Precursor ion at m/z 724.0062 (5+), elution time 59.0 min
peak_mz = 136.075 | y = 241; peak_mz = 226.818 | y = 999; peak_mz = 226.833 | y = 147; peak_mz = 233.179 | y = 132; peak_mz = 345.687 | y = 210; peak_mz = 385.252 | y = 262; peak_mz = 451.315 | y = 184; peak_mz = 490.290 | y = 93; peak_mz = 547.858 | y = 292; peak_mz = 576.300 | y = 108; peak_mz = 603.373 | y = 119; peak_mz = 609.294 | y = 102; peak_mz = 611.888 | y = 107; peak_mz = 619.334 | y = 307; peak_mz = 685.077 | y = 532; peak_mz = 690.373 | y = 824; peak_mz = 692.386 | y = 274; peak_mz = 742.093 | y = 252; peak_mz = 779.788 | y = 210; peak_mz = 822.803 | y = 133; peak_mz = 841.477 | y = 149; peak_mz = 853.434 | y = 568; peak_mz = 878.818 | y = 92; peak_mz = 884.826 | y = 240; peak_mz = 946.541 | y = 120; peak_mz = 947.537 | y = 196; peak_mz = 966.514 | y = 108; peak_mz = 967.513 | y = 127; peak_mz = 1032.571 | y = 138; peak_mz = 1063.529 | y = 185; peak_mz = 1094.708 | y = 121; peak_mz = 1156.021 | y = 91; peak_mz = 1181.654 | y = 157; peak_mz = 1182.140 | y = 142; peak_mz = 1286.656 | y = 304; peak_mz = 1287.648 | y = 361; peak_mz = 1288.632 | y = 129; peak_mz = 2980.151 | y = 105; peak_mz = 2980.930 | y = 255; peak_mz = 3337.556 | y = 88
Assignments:
690.373: b4
853.434: b5
685.077: y10+++
619.334: b3
547.858: y4++
742.093: y12+++
136.075: immonium Y
779.788: y13+++
451.315: y1
841.477: y15+++
967.513: b6 isotope
1094.708: y4
603.373: y5-NH3++
966.514: b6
611.888: y5++
490.290: b2
Putative peptide: [+304.2071]-ANEAYLQGQLGNPK[+304.2071]GEDQPNK[+304.2071]K[+304.2071] [90%]
Modified residues: a TMTpro tag on the N-terminus, a TMTpro tag on K14, a TMTpro tag on K21 and a TMTpro tag on K22; Theoretical neutral mass: 3615.0163 Da; Error: -6.0 ppm; Bonds covered: 12 of 21; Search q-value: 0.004; Precursor neutral mass: 3614.995 Da; Residues whose order the peaks leave open: A1-N2, G8-Q9, G11-N12, P13-D17, P19-K21

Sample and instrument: The digestion used trypsin. Note that the instrument was Orbitrap Fusion Lumos.